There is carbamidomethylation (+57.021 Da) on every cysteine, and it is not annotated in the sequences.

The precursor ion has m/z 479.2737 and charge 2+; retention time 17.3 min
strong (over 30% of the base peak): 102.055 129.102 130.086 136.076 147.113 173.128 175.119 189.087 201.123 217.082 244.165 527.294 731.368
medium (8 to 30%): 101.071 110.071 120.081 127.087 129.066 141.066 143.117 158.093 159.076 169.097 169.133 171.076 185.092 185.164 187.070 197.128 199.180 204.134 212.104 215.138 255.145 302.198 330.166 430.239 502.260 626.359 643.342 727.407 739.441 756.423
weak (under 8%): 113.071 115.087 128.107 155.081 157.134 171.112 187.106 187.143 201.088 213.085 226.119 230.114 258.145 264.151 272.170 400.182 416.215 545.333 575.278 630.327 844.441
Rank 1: LLTQETPR (very high, 99%)
PTMs: none | Chemical formula: C41H72N12O14 | Theoretical neutral mass: 956.5291 Da | Share of listed intensity explained: 19% | Backbone bonds with an ion: 6 of 7 | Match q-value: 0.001
Marked peaks:
| m/z | ion |
|---|---|
| 175.119 | y(1) |
| 272.170 | y(2) |
| 502.260 | y(4) |
| 630.327 | y(5) |
| 731.368 | y(6) |
| 844.441 | y(7) |
| 158.093 | y(1)-NH3 |
| 255.145 | y(2)-NH3 |
| 199.180 | a(2) |
| 101.071 | imm(Q) |
| 102.055 | imm(E) |

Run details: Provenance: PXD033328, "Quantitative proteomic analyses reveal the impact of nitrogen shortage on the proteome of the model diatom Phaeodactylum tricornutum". Sample species: Phaeodactylum tricornutum. Sample details: strain: Pt1 CCMP2561; material: cells; time: 7 days. The digest was prepared with trypsin. Acquisition: HCD on Q Exactive HF.